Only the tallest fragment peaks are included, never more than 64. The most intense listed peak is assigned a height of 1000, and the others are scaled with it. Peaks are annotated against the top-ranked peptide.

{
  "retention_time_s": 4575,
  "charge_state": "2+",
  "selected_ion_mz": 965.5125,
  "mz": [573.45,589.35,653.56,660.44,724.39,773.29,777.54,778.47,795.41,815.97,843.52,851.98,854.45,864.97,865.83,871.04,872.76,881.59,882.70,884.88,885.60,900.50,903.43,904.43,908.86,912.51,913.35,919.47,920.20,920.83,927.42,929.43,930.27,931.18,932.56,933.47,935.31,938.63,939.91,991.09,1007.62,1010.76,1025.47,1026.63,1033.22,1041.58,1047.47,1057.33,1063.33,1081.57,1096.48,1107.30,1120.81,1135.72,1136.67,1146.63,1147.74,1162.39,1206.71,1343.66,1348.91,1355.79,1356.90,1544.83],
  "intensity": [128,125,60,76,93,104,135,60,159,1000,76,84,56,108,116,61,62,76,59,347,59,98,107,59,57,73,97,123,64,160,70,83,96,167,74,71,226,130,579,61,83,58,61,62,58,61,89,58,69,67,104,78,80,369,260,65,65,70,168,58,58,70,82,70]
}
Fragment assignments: y5 (589.35); b7 (653.56); y6 (660.44); b8 (724.39); y16^2+ (773.29); b9-H2O (777.54); b9-H2O iso1 (778.47); b9 (795.41); y18^2+ (851.98); y11 (1135.72); y11 iso1 (1136.67); y12 (1206.71); y14 (1348.91); y16 (1544.83)
Putative IDs:
1. [Carbamidomethyl]-AVGTPVAAAPSSGFAPGFLR	unlikely
Precursor neutral mass: 1929.010 Da

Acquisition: The sample was obtained from Homo sapiens. Conditions of this sample: strain: 38HK (HPV38 E6/E7-transformed keratinocytes); material: nuclear protein extract; extract: tandem affinity purification (IgG then calmodulin). Cleavage enzyme: trypsin. Spectra from LTQ Orbitrap Elite, fragmentation method CID. Low-resolution MS/MS; allow 0.5 m/z on fragment masses.